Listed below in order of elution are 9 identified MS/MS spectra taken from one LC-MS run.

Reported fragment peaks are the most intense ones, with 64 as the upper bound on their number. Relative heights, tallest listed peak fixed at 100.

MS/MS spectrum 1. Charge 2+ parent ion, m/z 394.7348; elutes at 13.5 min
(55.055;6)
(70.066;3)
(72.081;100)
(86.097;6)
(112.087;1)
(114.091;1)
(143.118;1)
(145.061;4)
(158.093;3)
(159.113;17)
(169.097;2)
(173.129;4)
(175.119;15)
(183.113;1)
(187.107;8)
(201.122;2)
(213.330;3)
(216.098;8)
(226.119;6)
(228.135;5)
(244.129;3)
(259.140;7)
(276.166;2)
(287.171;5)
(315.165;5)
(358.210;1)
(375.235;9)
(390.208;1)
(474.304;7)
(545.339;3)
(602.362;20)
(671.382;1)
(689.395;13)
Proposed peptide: VSGAVVTR (confidence 99%)
Matched peaks:
* 72.08 = imm V
* 602.36 = y6+
* 159.11 = a2+
* 175.12 = y1+
* 689.40 = y7+
* 375.24 = y3+
* 216.10 = internal SGA
* 187.11 = b2+
* 259.14 = y2-NH3+
* 474.30 = y4+
* 226.12 = b3-H2O+
* 228.14 = internal GAV
* 287.17 = a4+
* 315.17 = b4+
* 173.13 = internal VT-CO
* 145.06 = internal SG
* 545.34 = y5+
* 158.09 = y1-NH3+
* 244.13 = b3+
* 201.12 = internal VT
* 169.10 = b2-H2O+
* 276.17 = y2+
* 112.09 = imm R-NH3
* 183.11 = internal VT-H2O
* 358.21 = y3-NH3+
* 671.38 = y7-H2O+

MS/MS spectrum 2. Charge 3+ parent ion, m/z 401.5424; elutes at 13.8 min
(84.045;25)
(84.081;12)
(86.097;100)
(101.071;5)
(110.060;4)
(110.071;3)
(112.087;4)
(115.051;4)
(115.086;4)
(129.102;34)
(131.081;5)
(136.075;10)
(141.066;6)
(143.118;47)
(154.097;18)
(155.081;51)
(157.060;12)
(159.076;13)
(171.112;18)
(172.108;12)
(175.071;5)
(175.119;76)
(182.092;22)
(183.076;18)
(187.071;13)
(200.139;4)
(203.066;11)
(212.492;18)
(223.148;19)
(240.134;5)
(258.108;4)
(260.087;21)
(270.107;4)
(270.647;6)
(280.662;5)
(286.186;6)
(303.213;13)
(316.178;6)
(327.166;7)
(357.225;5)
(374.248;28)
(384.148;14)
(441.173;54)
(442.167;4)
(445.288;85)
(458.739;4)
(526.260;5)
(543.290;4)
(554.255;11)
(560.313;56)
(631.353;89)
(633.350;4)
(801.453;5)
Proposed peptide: QASDGIADAAKR (confidence 99%)
Matched peaks:
* 86.10 = imm L/I
* 631.35 = y6+
* 445.29 = y4+
* 175.12 = y1+
* 560.31 = y5+
* 441.17 = b5-H2O+
* 143.12 = internal GI-CO
* 374.25 = y3+
* 84.05 = imm Q-NH3
* 182.09 = b2-H2O+
* 260.09 = internal SDG
* 223.15 = y4++
* 171.11 = internal GI
* 183.08 = b2-NH3+
* 384.15 = b4-H2O+
* 159.08 = internal AS
* 187.07 = internal AD
* 303.21 = y2+
* 172.11 = a2+
* 84.08 = imm K-NH3
* 203.07 = internal SD
* 554.26 = b6-H2O+
* 141.07 = internal AS-H2O
* 316.18 = y6++
* 286.19 = y2-NH3+
* 280.66 = y5++
* 101.07 = a1+
* 357.23 = y3-NH3+
* 801.45 = y8+
* 175.07 = internal SD-CO
* 131.08 = internal AS-CO
* 543.29 = y5-NH3+
* 270.11 = b3-NH3+
* 258.11 = internal ADA
* 200.14 = internal AK
* 112.09 = imm R-NH3
* 458.74 = y9++

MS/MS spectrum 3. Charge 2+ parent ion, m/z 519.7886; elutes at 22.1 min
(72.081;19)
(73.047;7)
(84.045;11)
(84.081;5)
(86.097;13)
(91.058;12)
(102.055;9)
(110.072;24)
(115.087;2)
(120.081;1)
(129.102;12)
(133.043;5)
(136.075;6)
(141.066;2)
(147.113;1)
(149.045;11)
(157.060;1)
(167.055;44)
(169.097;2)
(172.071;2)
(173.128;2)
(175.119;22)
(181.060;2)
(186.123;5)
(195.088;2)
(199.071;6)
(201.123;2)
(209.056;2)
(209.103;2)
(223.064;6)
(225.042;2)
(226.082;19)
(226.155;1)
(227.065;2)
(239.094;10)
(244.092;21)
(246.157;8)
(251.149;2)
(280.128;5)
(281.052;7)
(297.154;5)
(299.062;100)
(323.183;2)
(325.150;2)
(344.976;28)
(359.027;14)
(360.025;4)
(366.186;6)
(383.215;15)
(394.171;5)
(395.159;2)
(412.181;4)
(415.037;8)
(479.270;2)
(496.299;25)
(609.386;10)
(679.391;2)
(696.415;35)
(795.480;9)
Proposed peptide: ENVSIIHAR (confidence 99%)
Matched peaks:
* 696.42 = y6+
* 496.30 = y4+
* 110.07 = imm H
* 175.12 = y1+
* 244.09 = b2+
* 72.08 = imm V
* 226.08 = b2-H2O+
* 383.22 = y3+
* 86.10 = imm L/I
* 84.05 = imm E-H2O
* 609.39 = y5+
* 795.48 = y7+
* 102.06 = a1+
* 246.16 = y2+
* 366.19 = y3-NH3+
* 412.18 = b4-H2O+
* 479.27 = y4-NH3+
* 209.10 = internal HA
* 201.12 = internal SI
* 173.13 = internal SI-CO
* 227.07 = b2-NH3+
* 679.39 = y6-NH3+
* 325.15 = b3-H2O+
* 251.15 = internal IH

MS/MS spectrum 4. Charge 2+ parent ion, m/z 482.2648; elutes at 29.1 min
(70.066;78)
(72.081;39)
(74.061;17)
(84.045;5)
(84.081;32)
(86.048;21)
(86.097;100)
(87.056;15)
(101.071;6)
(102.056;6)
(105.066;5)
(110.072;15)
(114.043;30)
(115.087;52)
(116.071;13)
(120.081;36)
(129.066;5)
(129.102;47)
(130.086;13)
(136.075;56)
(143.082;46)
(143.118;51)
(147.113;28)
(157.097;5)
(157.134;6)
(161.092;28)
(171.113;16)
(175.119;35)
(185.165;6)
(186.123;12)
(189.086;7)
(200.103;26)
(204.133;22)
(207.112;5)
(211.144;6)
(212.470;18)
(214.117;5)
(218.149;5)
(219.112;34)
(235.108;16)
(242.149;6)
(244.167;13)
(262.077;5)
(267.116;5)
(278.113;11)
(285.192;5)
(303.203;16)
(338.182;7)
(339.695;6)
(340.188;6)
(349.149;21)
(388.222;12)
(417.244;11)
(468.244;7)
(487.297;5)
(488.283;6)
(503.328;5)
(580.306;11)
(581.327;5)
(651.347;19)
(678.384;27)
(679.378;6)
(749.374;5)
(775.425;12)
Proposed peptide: AAGIAYNVGK (confidence 99%)
Matched peaks:
* 86.10 = imm L/I
* 136.08 = imm Y
* 115.09 = a2+
* 129.10 = y1-H2O+
* 143.08 = b2+
* 72.08 = imm V
* 84.08 = imm K-NH3
* 147.11 = y1+
* 200.10 = b3+
* 204.13 = y2+
* 349.15 = internal AYN
* 651.35 = y6+
* 303.20 = y3+
* 87.06 = imm N
* 130.09 = y1-NH3+
* 186.12 = y2-H2O+
* 417.24 = y4+
* 580.31 = y5+
* 242.15 = internal AGI
* 285.19 = y3-H2O+

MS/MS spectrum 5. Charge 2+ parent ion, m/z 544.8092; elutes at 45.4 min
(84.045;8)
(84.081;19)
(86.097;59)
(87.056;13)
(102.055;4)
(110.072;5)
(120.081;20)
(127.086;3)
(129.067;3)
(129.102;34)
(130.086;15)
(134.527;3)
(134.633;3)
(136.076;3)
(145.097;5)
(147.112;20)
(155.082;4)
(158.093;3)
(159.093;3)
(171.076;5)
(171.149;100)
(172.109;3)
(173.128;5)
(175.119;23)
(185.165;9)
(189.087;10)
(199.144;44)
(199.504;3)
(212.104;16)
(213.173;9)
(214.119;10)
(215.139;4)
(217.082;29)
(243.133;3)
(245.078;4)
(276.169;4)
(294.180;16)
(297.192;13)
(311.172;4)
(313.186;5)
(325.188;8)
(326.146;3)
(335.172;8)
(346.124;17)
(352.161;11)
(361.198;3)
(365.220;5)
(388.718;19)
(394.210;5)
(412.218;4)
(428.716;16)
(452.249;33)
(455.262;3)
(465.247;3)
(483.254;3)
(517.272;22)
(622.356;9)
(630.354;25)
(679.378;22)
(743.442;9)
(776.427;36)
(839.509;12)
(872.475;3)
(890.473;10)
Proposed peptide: VVNPGGISAFK (confidence 99%)
Matched peaks:
* 171.15 = a2+
* 86.10 = imm L/I
* 199.14 = b2+
* 776.43 = y8+
* 129.10 = y1-H2O+
* 452.25 = y4+
* 679.38 = y7+
* 147.11 = y1+
* 120.08 = imm F
* 388.72 = y8++
* 84.08 = imm K-NH3
* 294.18 = y2+
* 212.10 = internal NP
* 130.09 = y1-NH3+
* 87.06 = imm N
* 890.47 = y9+
* 214.12 = internal VN
* 622.36 = y6+
* 325.19 = internal PGGI
* 365.22 = y3+
* 313.19 = b3+
* 155.08 = internal PG
* 311.17 = internal VNP
* 412.22 = internal PGGIS
* 276.17 = y2-H2O+
* 326.15 = internal NPGG
* 127.09 = internal PG-CO
* 483.25 = internal PGGISA

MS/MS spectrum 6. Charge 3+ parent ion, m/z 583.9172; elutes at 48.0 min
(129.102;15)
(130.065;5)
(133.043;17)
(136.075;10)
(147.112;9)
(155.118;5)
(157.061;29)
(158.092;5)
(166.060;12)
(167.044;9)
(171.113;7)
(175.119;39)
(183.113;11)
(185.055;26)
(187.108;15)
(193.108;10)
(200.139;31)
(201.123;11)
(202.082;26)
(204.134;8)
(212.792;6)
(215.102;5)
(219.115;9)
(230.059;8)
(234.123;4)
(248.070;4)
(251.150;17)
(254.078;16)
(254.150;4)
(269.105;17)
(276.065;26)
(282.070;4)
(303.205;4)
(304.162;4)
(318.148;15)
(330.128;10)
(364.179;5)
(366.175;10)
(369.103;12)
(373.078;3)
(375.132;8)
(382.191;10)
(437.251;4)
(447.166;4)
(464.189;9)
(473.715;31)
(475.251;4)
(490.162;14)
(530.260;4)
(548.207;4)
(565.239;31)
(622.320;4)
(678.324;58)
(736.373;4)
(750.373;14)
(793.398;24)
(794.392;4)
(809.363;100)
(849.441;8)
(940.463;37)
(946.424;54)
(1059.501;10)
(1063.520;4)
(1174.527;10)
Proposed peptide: SNC[Carbamidomethyl]DVDIHMLTC[Carbamidomethyl]ER (confidence 99%)
Matched peaks:
* 809.36 = y6+
* 678.32 = y5+
* 946.42 = y7+
* 175.12 = y1+
* 473.72 = y7++
* 565.24 = y4+
* 276.07 = internal C[Carbamidomethyl]D
* 202.08 = b2+
* 185.06 = b2-NH3+
* 269.11 = internal HM
* 251.15 = internal IH
* 133.04 = imm C(cam)
* 187.11 = internal DV-CO
* 490.16 = internal C[Carbamidomethyl]DVD
* 1174.53 = y9+
* 330.13 = internal DVD
* 382.19 = internal IHM
* 1059.50 = y8+
* 366.18 = internal DIH
* 464.19 = y3+
* 375.13 = internal C[Carbamidomethyl]DV
* 215.10 = internal DV
* 158.09 = y1-NH3+
* 447.17 = y3-NH3+
* 304.16 = y2+
* 530.26 = y8++
* 248.07 = internal C[Carbamidomethyl]D-CO
* 548.21 = y4-NH3+

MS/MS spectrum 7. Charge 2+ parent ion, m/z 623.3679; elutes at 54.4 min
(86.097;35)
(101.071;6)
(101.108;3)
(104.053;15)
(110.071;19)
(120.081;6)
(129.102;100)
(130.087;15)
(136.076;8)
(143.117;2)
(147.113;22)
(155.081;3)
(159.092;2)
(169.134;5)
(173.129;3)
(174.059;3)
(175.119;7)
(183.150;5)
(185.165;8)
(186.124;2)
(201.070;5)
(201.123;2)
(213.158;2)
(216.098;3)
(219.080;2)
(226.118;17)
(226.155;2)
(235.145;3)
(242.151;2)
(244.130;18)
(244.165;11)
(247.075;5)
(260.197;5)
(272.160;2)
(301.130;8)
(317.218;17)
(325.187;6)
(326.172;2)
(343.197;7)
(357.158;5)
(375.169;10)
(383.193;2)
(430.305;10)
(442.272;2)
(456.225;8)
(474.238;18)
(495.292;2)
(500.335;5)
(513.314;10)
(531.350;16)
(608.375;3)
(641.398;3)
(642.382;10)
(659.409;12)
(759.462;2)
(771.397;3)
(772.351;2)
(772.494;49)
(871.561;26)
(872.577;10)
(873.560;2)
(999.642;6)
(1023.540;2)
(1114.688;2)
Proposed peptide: MDKVLQTLGLK (confidence 99%)
Matched peaks:
* 129.10 = y1-H2O+
* 772.49 = y7+
* 86.10 = imm L/I
* 871.56 = y8+
* 147.11 = y1+
* 244.13 = internal DK
* 474.24 = b4+
* 317.22 = y3+
* 531.35 = y5+
* 130.09 = y1-NH3+
* 104.05 = imm M
* 659.41 = y6+
* 375.17 = b3+
* 430.31 = y4+
* 642.38 = y6-NH3+
* 185.17 = internal VL-CO
* 456.23 = b4-H2O+
* 343.20 = internal DKV
* 101.07 = imm Q
* 357.16 = b3-H2O+
* 260.20 = y2+
* 247.08 = b2+
* 500.34 = y9++
* 641.40 = y6-H2O+
* 101.11 = imm K
* 242.15 = internal LQ
* 1114.69 = y10+
* 272.16 = internal TLG
* 219.08 = a2+
* 213.16 = internal VL

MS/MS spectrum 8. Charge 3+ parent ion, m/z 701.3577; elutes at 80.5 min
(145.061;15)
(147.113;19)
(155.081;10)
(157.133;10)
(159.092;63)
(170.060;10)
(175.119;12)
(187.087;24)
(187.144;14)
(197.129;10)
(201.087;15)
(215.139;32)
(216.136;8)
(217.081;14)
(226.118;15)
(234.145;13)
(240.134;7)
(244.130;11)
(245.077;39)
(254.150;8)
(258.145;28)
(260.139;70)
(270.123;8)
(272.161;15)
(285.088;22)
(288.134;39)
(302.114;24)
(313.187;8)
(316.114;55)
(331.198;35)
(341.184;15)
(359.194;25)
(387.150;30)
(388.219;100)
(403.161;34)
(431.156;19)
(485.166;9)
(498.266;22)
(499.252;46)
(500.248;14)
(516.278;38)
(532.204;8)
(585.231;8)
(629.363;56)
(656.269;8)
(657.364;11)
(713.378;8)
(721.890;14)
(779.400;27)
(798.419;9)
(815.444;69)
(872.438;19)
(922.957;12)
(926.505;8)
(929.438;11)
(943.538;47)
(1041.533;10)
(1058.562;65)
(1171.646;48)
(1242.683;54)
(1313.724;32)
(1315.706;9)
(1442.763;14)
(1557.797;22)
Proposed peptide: SGITWDEASLDKWLQGPAK (confidence 90%)
Matched peaks:
* 159.09 = imm W
* 316.11 = internal DEA
* 1242.68 = y11+
* 331.20 = a4+
* 403.16 = internal TWD
* 1313.72 = y12+
* 258.15 = b3+
* 779.40 = y14++
* 359.19 = b4+
* 1557.80 = y14+
* 147.11 = y1+
* 431.16 = internal WDE
* 872.44 = y15++
* 145.06 = b2+
* 226.12 = internal GPA
* 272.16 = internal GIT
* 341.18 = b4-H2O+
* 721.89 = y13++
* 1442.76 = y13+
* 922.96 = y16++
* 657.36 = y12++
* 713.38 = y13-NH3++
* 532.20 = internal TWDE
* 254.15 = internal GIT-H2O
* 240.13 = b3-H2O+

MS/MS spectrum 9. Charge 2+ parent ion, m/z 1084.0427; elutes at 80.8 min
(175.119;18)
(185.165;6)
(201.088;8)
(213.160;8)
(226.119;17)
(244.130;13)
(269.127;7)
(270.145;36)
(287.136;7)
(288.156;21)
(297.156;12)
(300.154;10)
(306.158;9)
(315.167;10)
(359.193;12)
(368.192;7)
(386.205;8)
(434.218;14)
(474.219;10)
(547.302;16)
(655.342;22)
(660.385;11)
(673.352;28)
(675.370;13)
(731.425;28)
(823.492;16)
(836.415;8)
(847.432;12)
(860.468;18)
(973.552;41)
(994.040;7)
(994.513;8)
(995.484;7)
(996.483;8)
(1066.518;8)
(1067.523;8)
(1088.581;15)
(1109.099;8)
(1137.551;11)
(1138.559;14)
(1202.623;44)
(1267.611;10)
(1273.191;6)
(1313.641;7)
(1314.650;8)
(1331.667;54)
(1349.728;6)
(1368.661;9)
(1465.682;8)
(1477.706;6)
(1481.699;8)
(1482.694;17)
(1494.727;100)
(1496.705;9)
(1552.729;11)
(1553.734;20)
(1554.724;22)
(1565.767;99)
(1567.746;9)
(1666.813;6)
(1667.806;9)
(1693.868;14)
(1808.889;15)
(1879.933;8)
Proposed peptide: SSIADKAYENDLEALLQMR (confidence 99%)
Matched peaks:
* 1494.73 = y12+
* 1565.77 = y13+
* 1331.67 = y11+
* 1202.62 = y10+
* 973.55 = y8+
* 270.15 = b3-H2O+
* 673.35 = b7+
* 731.43 = y6+
* 655.34 = b7-H2O+
* 288.16 = b3+
* 860.47 = y7+
* 175.12 = y1+
* 547.30 = y4+
* 1088.58 = y9+
* 1808.89 = y15+
* 434.22 = y3+
* 1693.87 = y14+
* 244.13 = internal DK
* 847.43 = y14++
* 359.19 = b4+
* 660.39 = y5+
* 300.15 = internal IAD
* 474.22 = b5+
* 315.17 = internal ADK
* 306.16 = y2+
* 1879.93 = y16+
* 201.09 = internal EA
* 386.21 = internal ADKA
* 1314.65 = y11-NH3+
* 836.42 = b8+
* 1313.64 = y11-H2O+
* 1477.71 = y12-NH3+

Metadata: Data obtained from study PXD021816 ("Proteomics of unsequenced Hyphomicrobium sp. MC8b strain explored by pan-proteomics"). The biological source of the sample is Hyphomicrobium sp. MC8b. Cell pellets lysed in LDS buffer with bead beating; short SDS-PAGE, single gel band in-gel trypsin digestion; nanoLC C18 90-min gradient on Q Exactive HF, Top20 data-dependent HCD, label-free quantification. Digestion: trypsin. Acquisition was done on Q Exactive HF.